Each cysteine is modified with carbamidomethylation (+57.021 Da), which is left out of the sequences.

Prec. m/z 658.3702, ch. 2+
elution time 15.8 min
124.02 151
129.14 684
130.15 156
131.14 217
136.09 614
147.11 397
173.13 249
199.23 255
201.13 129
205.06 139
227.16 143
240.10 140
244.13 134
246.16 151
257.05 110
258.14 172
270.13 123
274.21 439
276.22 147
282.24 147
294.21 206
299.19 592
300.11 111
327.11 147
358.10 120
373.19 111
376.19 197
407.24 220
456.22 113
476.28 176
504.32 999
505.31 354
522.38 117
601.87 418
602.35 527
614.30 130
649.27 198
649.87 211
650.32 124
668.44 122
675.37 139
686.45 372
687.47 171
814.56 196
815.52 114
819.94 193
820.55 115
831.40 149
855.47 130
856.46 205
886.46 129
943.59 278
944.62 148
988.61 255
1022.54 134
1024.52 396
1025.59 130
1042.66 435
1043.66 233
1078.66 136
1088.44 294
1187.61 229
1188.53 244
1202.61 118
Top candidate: ICVEKPISIEK
Match confidence: near certain
Molecular formula: C58H102N14O18S | Backbone bonds with an ion: 8 of 10 | Order taken from the database: P6-I7, S8-I9
Identified fragments:
- 129.14: y(1)-H2O
- 147.11: y(1)
- 246.16: a(2)
- 258.14: y(2)-H2O
- 274.21: b(2)
- 276.22: y(2)
- 373.19: b(3)
- 476.28: y(4)
- 601.87: y(10) 2+
- 649.27: precursor-H2O 2+
- 668.44: y(6)-H2O
- 686.45: y(6)
- 687.47: y(6) isotope
- 814.56: y(7)
- 815.52: y(7) isotope
- 943.59: y(8)
- 944.62: y(8) isotope
- 1022.54: b(9)-H2O
- 1042.66: y(9)
- 1043.66: y(9) isotope
- 1202.61: y(10)

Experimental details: Source organism: Nitrosopumilus maritimus SCM1. Sample conditions: strain: SCM1; material: whole cells; medium: trace metal clean medium with 1 mM ammonia. Proteins were digested with trypsin. The data come from Orbitrap Fusion. Fragment tolerance: 0.5 m/z.